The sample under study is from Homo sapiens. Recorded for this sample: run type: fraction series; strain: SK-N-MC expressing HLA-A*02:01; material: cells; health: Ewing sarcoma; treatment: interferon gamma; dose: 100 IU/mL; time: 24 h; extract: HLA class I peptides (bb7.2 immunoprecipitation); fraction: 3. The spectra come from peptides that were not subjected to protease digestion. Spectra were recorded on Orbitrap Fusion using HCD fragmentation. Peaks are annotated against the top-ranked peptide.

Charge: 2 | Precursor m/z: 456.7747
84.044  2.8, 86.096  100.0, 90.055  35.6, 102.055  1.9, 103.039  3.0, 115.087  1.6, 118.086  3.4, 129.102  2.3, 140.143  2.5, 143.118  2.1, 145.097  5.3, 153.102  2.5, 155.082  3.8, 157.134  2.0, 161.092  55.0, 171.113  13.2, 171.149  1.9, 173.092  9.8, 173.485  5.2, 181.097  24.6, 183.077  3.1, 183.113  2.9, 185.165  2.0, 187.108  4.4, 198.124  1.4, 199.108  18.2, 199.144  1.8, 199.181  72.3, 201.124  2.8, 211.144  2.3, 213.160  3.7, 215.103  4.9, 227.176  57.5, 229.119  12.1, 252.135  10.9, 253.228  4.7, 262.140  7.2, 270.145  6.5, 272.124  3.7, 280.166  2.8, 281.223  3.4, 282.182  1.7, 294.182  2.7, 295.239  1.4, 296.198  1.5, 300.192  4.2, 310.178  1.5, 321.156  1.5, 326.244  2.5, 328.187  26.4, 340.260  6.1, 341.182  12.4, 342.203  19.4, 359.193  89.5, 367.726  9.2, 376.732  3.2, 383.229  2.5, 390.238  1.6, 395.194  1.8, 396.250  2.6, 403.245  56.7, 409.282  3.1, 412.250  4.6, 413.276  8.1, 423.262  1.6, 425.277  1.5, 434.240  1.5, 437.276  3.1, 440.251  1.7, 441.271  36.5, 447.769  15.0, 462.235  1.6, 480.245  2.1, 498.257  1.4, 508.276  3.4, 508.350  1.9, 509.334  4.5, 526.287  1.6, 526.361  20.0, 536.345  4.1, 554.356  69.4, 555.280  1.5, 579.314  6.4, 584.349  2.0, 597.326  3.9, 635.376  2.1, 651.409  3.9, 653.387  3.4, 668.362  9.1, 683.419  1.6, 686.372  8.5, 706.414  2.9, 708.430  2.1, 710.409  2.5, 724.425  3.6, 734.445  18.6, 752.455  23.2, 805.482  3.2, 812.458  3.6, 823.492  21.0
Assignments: y1 +A at 90.055; y2 +A at 161.092; y3 +T at 262.140; y4 +P at 359.193; y7 +LDV at 686.372; b2 +LL at 227.176; b3 +L at 340.260; b5 +DV at 554.356; b6 +P at 651.409; b7 +T at 752.455; b8 +A at 823.492; y4-H2O at 341.182; y5-H2O at 440.251; y6-H2O at 555.280; y7-H2O at 668.362; b4-H2O at 437.276; b5-H2O at 536.345; b7-H2O at 734.445; b8-H2O at 805.482; a2 at 199.181; a5 at 526.361; precursor-H2O^2 at 447.769; int. TA-CO at 145.097; int. TA-H2O at 155.082; int. PT-CO at 171.113; int. TA at 173.092; int. PT-H2O at 181.097; int. DV-CO at 187.108; int. PT at 199.108; int. LD-CO at 201.124; int. DV at 215.103; int. LD at 229.119; int. PTA-H2O at 252.135; int. PTA at 270.145; int. LDV at 328.187; int. LLD at 342.203; int. LLDV at 441.271; immonium L/I at 86.096
Suggested sequence: LLLDVPTAA (prob. 99%)
Elemental formula: C42H73N9O13
Calculated monoisotopic mass: 911.5328 Da
Intensity explained: 79%
Source protein: Gamma-interferon-inducible lysosomal thiol reductase (IFI30, P13284)
Protein positions: 15-23
Taxon: Homo sapiens
Order taken from the database: D4-V5